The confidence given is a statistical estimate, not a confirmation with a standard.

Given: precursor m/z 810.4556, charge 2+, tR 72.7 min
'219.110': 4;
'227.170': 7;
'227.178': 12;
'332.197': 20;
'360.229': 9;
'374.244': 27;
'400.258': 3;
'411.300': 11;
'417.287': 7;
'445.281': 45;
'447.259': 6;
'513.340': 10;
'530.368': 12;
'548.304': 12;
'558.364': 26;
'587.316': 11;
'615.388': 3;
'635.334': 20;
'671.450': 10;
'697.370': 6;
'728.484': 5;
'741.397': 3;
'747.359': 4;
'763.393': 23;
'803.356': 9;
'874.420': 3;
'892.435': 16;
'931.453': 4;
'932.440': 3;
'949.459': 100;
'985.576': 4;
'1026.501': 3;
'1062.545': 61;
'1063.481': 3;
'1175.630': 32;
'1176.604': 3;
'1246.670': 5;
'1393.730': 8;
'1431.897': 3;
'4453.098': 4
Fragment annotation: y3 = 360.229 | y4 = 447.259 | y5 = 548.304 | y6 = 635.334 | y7 = 763.393 | y8 = 892.435 | y9 = 949.459 | y10 = 1062.545 | y11 = 1175.630 | y12 = 1246.670 | y13 = 1393.730 | y13++ = 697.370 | b2 = 227.178 | b3 = 374.244 | b4 = 445.281 | b5 = 558.364 | b6 = 671.450 | b9 = 985.576 | y8-H2O = 874.420 | y9-H2O = 931.453 | y9-NH3 = 932.440 | a4 = 417.287 | a5 = 530.368 | IFA internal = 332.197
Putative peptide: LIFALLGEQSTSNVK (99%)
PTMs: none
Molecular formula: C73H122N18O23
Monoisotopic mass: 1618.8930 Da
Explained intensity: 85%
Backbone bonds with an ion: 11 of 14
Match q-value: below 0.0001
Neutral mass: 1618.897 Da

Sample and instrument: Sample: Adineta vaga. Conditions of this sample: material: whole animal soluble protein extract. Enzyme used for proteolysis: trypsin. Analysis was carried out on timsTOF Pro.